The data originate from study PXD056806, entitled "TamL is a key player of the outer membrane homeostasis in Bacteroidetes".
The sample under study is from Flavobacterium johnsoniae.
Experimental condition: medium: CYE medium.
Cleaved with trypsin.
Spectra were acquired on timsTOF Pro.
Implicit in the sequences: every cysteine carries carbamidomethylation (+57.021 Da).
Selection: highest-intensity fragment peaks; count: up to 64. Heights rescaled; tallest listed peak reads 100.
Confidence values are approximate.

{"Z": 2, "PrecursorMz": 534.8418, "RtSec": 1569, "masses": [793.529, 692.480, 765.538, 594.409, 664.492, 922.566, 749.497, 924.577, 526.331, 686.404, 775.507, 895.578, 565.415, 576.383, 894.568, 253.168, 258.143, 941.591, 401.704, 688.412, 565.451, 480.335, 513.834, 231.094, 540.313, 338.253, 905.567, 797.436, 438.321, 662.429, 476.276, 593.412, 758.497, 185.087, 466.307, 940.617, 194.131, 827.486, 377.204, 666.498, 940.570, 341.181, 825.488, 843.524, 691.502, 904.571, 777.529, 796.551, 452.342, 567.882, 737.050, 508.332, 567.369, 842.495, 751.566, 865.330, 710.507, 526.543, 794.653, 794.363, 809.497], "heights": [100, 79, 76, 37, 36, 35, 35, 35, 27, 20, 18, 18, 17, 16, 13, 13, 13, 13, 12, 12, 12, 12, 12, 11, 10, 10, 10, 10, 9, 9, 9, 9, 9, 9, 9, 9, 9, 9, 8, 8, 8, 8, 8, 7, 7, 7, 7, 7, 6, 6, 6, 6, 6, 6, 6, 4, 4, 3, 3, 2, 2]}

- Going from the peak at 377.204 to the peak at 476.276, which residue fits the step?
  The difference is 99.072, which corresponds to valine (V), residue mass 99.068.

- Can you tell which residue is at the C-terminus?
  The residue is lysine (K).

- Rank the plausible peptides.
  IIRPIVTEK - 99%

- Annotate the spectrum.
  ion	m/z
y2-H2O	258.143
y3	377.204
y4	476.276
b4	480.335
parent-NH3^2	526.331
a5	565.415
b5-NH3	576.383
b5	593.412
y6	686.404
b6	692.480
a7	765.538
b7-H2O	775.507
b7	793.529
y7-NH3	825.488
y7	842.495
b8-H2O	904.571
b8	922.566